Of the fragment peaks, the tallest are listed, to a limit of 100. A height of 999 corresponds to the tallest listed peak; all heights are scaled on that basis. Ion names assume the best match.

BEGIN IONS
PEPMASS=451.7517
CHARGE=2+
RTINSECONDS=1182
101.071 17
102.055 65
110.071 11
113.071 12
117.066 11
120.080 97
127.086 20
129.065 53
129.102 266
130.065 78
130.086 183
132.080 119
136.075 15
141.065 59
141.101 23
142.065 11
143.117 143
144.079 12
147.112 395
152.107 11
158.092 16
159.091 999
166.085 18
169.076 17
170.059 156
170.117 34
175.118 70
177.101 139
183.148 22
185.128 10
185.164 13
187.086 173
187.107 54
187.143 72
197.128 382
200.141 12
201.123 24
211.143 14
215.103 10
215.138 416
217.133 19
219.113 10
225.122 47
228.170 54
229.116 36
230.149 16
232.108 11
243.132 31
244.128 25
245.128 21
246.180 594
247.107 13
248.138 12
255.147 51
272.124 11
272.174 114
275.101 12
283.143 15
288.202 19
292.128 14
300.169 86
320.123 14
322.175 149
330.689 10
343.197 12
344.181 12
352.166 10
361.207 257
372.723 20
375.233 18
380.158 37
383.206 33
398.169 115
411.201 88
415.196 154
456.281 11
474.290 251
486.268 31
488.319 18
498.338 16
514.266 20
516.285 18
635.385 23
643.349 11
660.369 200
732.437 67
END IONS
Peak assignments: {"a1": 102.06, "y1-H2O": 129.10, "y1-NH3": 130.09, "y1": 147.11, "immonium W": 159.09, "int. DV-CO": 187.11, "int. LD-CO": 201.12, "int. DV": 215.10, "a2": 215.14, "b2-H2O": 225.12, "y2-H2O": 228.17, "int. LD": 229.12, "b2": 243.13, "y2": 246.18, "int. LW-CO": 272.17, "int. LW": 300.17, "y5-NH3++": 322.18, "y5++": 330.69, "y3-H2O": 343.20, "y3-NH3": 344.18, "y3": 361.21, "b3-H2O": 411.20, "int. WLD": 415.20, "y4-H2O": 456.28, "y4": 474.29, "int. WLDV": 514.27, "y5": 660.37}
Top candidate: ELWLDVK
Probability: 0.99
Formula: C43H67N9O12 | Monoisotopic mass: 901.4909 Da | Share of listed intensity explained: 64% | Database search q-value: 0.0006 | Order taken from the database: E1-L2

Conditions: Enzyme used for proteolysis: trypsin. Acquisition details: instrument Q Exactive HF, fragmentation HCD.